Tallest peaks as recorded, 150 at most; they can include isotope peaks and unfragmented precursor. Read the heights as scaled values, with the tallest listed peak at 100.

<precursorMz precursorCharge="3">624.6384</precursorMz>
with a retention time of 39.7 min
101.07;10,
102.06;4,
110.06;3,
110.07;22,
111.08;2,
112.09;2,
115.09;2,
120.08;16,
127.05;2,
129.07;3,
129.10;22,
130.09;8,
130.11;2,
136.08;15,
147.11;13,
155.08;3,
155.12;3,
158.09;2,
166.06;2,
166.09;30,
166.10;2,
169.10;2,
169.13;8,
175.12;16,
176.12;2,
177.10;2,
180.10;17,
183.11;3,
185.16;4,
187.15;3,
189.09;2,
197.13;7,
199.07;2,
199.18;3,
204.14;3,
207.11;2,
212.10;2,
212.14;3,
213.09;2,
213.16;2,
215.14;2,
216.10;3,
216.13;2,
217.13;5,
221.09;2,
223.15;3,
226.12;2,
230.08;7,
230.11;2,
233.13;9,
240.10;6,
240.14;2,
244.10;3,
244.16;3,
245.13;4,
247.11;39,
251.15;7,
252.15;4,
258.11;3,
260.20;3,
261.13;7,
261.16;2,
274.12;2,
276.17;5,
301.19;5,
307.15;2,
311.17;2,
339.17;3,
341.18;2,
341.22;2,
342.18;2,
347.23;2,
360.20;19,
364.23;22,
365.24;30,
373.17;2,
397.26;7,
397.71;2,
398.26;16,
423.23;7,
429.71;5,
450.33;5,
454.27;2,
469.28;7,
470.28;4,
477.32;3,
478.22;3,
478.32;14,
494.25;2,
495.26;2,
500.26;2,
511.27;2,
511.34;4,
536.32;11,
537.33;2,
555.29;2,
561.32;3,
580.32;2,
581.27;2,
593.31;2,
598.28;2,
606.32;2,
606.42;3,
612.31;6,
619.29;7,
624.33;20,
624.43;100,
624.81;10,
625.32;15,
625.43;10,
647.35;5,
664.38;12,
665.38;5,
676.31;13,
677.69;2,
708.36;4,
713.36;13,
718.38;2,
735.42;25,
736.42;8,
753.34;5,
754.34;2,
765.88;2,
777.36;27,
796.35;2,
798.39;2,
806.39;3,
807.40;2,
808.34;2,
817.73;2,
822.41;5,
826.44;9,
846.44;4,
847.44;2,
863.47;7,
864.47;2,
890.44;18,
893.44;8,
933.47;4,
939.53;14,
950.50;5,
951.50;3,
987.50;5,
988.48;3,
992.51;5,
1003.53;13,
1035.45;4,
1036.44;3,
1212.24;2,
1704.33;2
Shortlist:
- LM[Oxidation]KEEQM[Oxidation]SQAQLFTR	very strong, 99%
Elemental formula: C78H130N22O27S2
Calculated monoisotopic mass: 1870.8917 Da
Precursor error: +0.9 ppm
Matched intensity: 19%
Bonds covered: 9 of 14
Observed mass: 1870.893 Da
Order not shown by the fragments: L1-M2, K3-M7
Peak annotations: 101.07 -> Imm-Q, 102.06 -> Imm-E, 112.09 -> Imm-R-NH3, 120.08 -> Imm-F, 158.09 -> y1-NH3, 175.12 -> y1, 176.12 -> y1 isotope, 197.13 -> b2-CH4SO, 233.13 -> a2, 261.13 -> b2, 276.17 -> y2, 423.23 -> y3, 454.27 -> b4-CH4SO, 500.26 -> b4-H2O, 536.32 -> y4, 537.33 -> y4 isotope, 647.35 -> y5-NH3, 664.38 -> y5, 665.38 -> y5 isotope, 718.38 -> y6-NH3, 735.42 -> y6, 736.42 -> y6 isotope, 806.39 -> y13 2+, 846.44 -> y7-NH3, 847.44 -> y7-NH3 isotope, 863.47 -> y7, 864.47 -> y7 isotope, 933.47 -> y8-NH3, 950.50 -> y8, 951.50 -> y8 isotope

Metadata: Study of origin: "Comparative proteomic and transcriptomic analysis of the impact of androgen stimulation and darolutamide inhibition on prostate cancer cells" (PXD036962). Taxon: Homo sapiens. Experimental condition: strain: VCaP; material: prostate cancer cell line. Proteolysis was carried out with trypsin. Peptides were fragmented with HCD and the spectra were recorded on Q Exactive Plus.